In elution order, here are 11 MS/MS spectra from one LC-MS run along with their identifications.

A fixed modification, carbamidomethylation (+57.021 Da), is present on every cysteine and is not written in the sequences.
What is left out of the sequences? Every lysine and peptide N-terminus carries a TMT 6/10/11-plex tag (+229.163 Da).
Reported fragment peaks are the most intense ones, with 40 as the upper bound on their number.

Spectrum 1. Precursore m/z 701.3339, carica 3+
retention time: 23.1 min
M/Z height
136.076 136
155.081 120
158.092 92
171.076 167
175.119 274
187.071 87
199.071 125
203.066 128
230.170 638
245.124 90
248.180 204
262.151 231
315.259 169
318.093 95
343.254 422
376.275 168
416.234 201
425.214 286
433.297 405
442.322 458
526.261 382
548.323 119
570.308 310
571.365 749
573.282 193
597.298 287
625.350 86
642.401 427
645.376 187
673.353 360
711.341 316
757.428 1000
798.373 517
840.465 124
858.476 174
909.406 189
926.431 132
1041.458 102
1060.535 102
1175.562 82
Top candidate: IVEADTSDDQSNATYSR at M+1 - 0.99
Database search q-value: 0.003
Fragment ions: 757.43 [b5] | 571.37 [b3] | 230.17 [intact tag] | 798.37 [y7] | 442.32 [b2] | 642.40 [b4] | 343.25 [b1] | 526.26 [y4] | 711.34 [y6] | 597.30 [y5] | 425.21 [y3] | 175.12 [y1] | 262.15 [y2] | 909.41 [y8-NH3] | 858.48 [b6] | 315.26 [a1] | 136.08 [immonium Y] | 926.43 [y8] | 203.07 [internal-SD] | 840.47 [b6-H2O] | 1060.54 [b8] | 1041.46 [y9] | 318.09 [internal-SDD] | 158.09 [y1-NH3] | 245.12 [y2-NH3] | 187.07 [internal-AD] | 1175.56 [b9]

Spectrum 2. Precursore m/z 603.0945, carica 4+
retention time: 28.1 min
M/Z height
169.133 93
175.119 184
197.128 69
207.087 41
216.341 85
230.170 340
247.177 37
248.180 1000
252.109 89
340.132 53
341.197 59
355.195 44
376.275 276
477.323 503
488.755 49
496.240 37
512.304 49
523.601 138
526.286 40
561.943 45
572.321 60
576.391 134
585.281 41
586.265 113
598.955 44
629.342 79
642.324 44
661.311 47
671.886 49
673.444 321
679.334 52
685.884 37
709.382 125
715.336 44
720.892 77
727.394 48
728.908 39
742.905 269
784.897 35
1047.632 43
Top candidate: TPLRPFSDNINHNPVTK at M+1 - 0.98
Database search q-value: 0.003
Fragment ions: 477.32 [y2] | 230.17 [intact tag] | 673.44 [y4] | 376.28 [y1] | 742.91 [b11++] | 576.39 [y3] | 629.34 [b9++] | 572.32 [b8++] | 685.88 [b10++]

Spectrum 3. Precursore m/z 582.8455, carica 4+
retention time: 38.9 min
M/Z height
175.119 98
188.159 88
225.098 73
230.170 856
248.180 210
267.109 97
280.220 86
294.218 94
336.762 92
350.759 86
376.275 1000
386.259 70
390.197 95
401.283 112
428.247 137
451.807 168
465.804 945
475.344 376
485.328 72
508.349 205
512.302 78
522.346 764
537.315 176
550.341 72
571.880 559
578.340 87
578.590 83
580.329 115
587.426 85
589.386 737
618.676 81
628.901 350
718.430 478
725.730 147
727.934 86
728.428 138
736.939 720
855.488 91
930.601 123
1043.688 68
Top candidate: KLTEIVNTDHENVK at M+1 - 0.99
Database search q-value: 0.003
Fragment ions: 376.28 [y1] | 465.80 [b4++] | 230.17 [intact tag] | 522.35 [b5++] | 589.39 [y3] | 736.94 [b9++] | 571.88 [b6++] | 718.43 [y4] | 475.34 [y2] | 628.90 [b7++] | 537.32 [b10+++] | 728.43 [b9-NH3++] | 428.25 [y5++] | 930.60 [b4] | 580.33 [b11+++] | 401.28 [b3++] | 267.11 [internal-HE] | 294.22 [b1++] | 855.49 [y5] | 578.34 [parent-NH3++++] | 350.76 [b2++] | 727.93 [b9-H2O++] | 587.43 [b1] | 578.59 [parent-NH3++++ isotope] | 1043.69 [b5]

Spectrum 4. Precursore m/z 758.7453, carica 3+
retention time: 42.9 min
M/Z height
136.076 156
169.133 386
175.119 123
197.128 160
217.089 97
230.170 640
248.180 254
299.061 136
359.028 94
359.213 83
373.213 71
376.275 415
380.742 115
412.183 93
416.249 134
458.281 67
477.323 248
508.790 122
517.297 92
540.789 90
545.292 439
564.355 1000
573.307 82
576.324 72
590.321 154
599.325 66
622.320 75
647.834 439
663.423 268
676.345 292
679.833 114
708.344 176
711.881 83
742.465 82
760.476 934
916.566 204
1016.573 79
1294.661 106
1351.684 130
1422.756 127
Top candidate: FRM(ox)EVTAYN(deam)GVPVSTK - 0.99
Mass error: +0.4 ppm; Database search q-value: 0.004
Fragment ions: 564.36 [y3] | 760.48 [y5] | 230.17 [intact tag] | 376.28 [y1] | 169.13 [internal-VP-CO] | 663.42 [y4] | 477.32 [y2] | 916.57 [y7] | 708.34 [b10++] | 197.13 [internal-VP] | 136.08 [immonium Y] | 1351.68 [b10-CH4SO] | 380.74 [y5++] | 679.83 [b9++] | 1294.66 [b9-CH4SO] | 540.79 [b7++] | 742.47 [y5-H2O] | 1016.57 [b7-CH4SO] | 622.32 [b8++]

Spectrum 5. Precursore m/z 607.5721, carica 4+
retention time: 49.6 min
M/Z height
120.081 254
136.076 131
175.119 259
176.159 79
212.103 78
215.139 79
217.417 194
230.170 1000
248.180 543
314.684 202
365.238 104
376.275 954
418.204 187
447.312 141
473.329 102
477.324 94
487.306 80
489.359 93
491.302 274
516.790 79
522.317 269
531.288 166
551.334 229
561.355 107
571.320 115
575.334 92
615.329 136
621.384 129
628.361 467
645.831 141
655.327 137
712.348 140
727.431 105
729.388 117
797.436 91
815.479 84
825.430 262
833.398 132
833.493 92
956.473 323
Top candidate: TNDKDEEVGTFTVLGGER at M+2 - 0.90
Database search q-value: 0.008
Fragment ions: 230.17 [intact tag] | 175.12 [y1] | 120.08 [immonium F] | 418.20 [y4] | 531.29 [y5] | 645.83 [b7++] | 516.79 [b5++]

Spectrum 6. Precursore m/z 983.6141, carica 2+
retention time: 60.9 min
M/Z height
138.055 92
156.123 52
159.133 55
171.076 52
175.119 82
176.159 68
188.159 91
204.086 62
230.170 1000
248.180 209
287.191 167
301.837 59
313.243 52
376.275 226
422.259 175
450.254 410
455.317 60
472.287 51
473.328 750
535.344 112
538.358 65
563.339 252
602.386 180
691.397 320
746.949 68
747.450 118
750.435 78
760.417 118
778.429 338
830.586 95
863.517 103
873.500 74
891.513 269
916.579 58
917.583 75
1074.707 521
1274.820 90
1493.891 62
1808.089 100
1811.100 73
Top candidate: GYIQSLPFKPK at M+1 - 0.99
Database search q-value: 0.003
Fragment ions: 230.17 [intact tag] | 473.33 [y2] | 1074.71 [y5] | 450.25 [b2] | 778.43 [b5] | 691.40 [b4] | 891.51 [b6] | 563.34 [b3] | 376.28 [y1] | 602.39 [internal-PFK] | 422.26 [a2] | 287.19 [b1] | 760.42 [b5-H2O] | 747.45 [b9++ isotope] | 535.34 [a3] | 863.52 [a6] | 830.59 [y3] | 1274.82 [y7] | 750.44 [a5] | 873.50 [b6-H2O] | 746.95 [b9++] | 455.32 [y2-H2O]

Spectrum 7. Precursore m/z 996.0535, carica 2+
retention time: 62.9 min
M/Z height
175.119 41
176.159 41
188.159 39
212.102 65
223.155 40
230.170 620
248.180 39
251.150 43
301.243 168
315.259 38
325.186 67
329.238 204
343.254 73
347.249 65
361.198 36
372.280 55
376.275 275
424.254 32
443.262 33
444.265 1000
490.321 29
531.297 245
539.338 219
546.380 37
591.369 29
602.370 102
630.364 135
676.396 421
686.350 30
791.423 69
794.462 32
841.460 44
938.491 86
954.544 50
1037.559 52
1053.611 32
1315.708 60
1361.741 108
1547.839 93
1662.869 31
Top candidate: VN(deam)SVPNIVFDHYK - 0.99
Mass error: -0.3 ppm; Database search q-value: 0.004
Fragment ions: 444.27 [b2] | 230.17 [intact tag] | 676.40 [y3] | 376.28 [y1] | 531.30 [b3] | 539.34 [y2] | 329.24 [b1] | 301.24 [a1] | 630.36 [b4] | 1361.74 [y9] | 602.37 [a4] | 1547.84 [y11] | 938.49 [y5] | 791.42 [y4] | 325.19 [internal-PNI] | 212.10 [internal-PN] | 1315.71 [b10] | 1037.56 [y6] | 954.54 [b7] | 841.46 [b6] | 1053.61 [b8] | 424.25 [internal-VPNI] | 1662.87 [y12] | 686.35 [internal-PNIVFD]

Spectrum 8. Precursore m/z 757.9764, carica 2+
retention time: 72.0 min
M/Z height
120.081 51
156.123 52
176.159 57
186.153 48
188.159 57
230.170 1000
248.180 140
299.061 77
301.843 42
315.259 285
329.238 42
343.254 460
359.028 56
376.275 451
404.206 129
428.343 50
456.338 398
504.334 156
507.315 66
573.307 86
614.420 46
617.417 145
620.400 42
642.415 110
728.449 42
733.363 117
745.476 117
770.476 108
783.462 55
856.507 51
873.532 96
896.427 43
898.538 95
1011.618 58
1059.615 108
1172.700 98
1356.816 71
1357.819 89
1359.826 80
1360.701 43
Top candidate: ILWQQLQK - 0.99
Mass error: -0.3 ppm
Fragment ions: 230.17 [intact tag] | 343.25 [b1] | 376.28 [y1] | 456.34 [b2] | 315.26 [a1] | 504.33 [y2] | 617.42 [y3] | 745.48 [y4] | 642.42 [b3] | 1059.62 [y6] | 770.48 [b4] | 1172.70 [y7] | 873.53 [y5] | 898.54 [b5] | 1011.62 [b6] | 856.51 [y5-NH3] | 428.34 [a2] | 614.42 [a3] | 728.45 [y4-NH3]

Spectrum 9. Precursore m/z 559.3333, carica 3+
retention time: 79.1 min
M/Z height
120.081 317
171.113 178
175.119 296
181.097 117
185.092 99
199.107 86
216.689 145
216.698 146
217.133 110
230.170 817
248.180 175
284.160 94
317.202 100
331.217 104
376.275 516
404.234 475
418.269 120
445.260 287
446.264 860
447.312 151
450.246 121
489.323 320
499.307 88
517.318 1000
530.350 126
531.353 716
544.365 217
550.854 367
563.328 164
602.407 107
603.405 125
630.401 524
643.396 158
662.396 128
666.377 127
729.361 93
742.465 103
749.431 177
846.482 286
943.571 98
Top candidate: SSLIPTPSVIFQR at M+2 - 0.99
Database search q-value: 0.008
Fragment ions: 517.32 [b3] | 230.17 [intact tag] | 630.40 [b4] | 404.23 [b2] | 489.32 [a3] | 120.08 [immonium F] | 175.12 [y1] | 846.48 [y7] | 749.43 [y6] | 563.33 [y4] | 662.40 [y5] | 603.41 [a4 isotope] | 450.25 [y3] | 602.41 [a4] | 317.20 [b1] | 284.16 [internal-PSV] | 499.31 [b3-H2O]

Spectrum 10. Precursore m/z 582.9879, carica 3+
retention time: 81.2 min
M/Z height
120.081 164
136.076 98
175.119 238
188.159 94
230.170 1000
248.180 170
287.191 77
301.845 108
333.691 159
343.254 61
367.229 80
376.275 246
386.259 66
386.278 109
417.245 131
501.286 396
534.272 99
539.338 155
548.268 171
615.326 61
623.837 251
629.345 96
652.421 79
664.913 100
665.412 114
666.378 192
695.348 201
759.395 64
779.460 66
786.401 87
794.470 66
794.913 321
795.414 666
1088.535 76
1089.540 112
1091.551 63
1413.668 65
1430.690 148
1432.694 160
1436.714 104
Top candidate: GVDQIMAEIYK with a sodium ion in place of a proton (+21.982 Da); the site is not settled - 0.90
Fragment ions: 230.17 [intact tag] | 501.29 [b3] | 623.84 [y8++] | 376.28 [y1] | 539.34 [y2] | 136.08 [immonium Y] | 629.35 [b4] | 652.42 [y3] | 287.19 [b1] | 386.26 [b2] | 615.33 [y8-NH3++]

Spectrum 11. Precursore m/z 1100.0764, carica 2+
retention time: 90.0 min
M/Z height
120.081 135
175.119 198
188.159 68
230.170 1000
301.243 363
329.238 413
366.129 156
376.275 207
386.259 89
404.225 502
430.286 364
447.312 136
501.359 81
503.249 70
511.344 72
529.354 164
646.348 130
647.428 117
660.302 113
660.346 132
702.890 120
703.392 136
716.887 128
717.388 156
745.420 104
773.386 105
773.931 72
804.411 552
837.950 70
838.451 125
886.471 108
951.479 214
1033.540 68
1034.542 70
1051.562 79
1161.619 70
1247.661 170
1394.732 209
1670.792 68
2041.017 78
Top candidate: VTVCDFPIYELLDQTR at M+1 - 0.99
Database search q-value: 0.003
Fragment ions: 230.17 [intact tag] | 804.41 [b5] | 404.23 [y3] | 329.24 [b1] | 430.29 [b2] | 301.24 [a1] | 951.48 [b6] | 1394.73 [y11] | 175.12 [y1] | 1247.66 [y10] | 529.35 [b3] | 120.08 [immonium F] | 745.42 [y6] | 501.36 [a3] | 511.34 [b3-H2O] | 503.25 [internal-PIYE] | 1161.62 [b8]

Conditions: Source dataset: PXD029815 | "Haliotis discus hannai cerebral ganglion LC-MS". The sample was prepared from Haliotis discus hannai. For digestion, trypsin was used. Tandem mass spectra were obtained on LTQ FT by means of HCD fragmentation.